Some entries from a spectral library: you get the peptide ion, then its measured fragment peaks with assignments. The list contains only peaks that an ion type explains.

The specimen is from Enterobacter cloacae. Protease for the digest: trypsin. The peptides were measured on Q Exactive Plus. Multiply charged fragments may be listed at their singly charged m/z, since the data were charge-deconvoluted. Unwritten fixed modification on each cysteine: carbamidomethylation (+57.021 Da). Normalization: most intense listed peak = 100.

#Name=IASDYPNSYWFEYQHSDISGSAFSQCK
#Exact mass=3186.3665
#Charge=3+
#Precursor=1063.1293
#Product m/z;rel_int;annotation
251.102;2;int(SY)
256.094;2;int(ASD-18)
272.161;2;b3
274.103;6;int(ASD)
307.144;8;y2
366.133;5;int(SDY)
369.179;4;b4-18
387.189;8;b4
418.179;2;y3-17
435.202;2;y3
437.169;8;int(ASDY)
462.203;4;int(YPNS)
550.253;5;b5
648.279;3;int(PNSYW)
669.305;6;y5
712.316;2;y13(2+)
740.345;3;y6
884.383;5;y8
971.427;16;y9
1084.506;7;y10
1199.534;6;y11
1286.574;15;y12
1310.555;4;y22-18(2+)
1311.069;7;y22-17(2+)
1423.635;14;y13
1493.630;3;y25-17(2+)
1502.146;2;y25(2+)
1714.751;4;y15
1715.762;6;y15 13C
1843.788;6;y16
1990.857;2;y17
2176.943;17;y18
2340.017;8;y19
2427.039;12;y20
2621.102;10;y22-17
2638.135;100;y22
2801.185;6;y23
3003.251;9;y25
3074.272;6;y26
Probability correct: 99%

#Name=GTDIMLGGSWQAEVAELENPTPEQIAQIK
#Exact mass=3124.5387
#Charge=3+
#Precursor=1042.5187
#Product m/z;rel_int;annotation
243.134;4;int(EL)
245.131;4;int(IM)
256.093;5;b3-18
260.198;5;y2
274.103;8;b3
300.156;3;int(AEV)
355.162;7;int(PEQ)
357.177;4;int(LEN)
359.193;8;a4
387.188;10;b4
388.257;4;y3
425.204;5;int(PTPE)
442.232;3;int(EQIA)
459.294;13;y4
490.235;5;a5
500.218;5;b5-18
518.228;13;b5
539.285;3;int(PEQIA)
572.381;5;y5
613.305;9;b6-18
631.315;11;b6
667.343;8;int(PEQIAQ)
700.441;5;y6
814.377;3;b9-18
832.395;5;b9
926.534;68;y8
1000.470;4;b10-18
1027.584;13;y9
1106.622;8;y10-18
1124.635;100;y10
1128.527;6;b11-18
1199.567;4;b12-18
1217.566;4;b12
1238.677;37;y11
1328.596;3;b13-18
1346.605;12;b13
1349.710;6;y12-18
1367.720;16;y12
1427.662;4;b14-18
1445.678;6;b14
1480.793;3;y13
1609.840;6;y14
1645.776;3;b16
1680.877;8;y15
Probability correct: 99%

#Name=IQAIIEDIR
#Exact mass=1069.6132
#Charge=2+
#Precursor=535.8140
#Product m/z;rel_int;annotation
84.045;3;imm. E-18
86.097;100;imm. L/I
101.072;2;imm. Q
102.056;3;imm. E
157.133;5;int(AI-28)
175.119;13;y1
185.129;3;int(AI)
200.103;3;int(QA)
201.124;2;int(DI-28)
225.124;9;b2-17
229.119;2;int(DI)
242.150;28;b2
271.179;2;y2-17
288.203;47;y2
296.162;2;b3-17
313.188;17;b3
358.163;2;int(IED)
398.276;2;a4
403.231;5;y3
426.270;2;b4
532.273;7;y4
758.443;19;y6
829.479;79;y7
939.529;10;y8-18
940.509;10;y8-17
Probability correct: 99%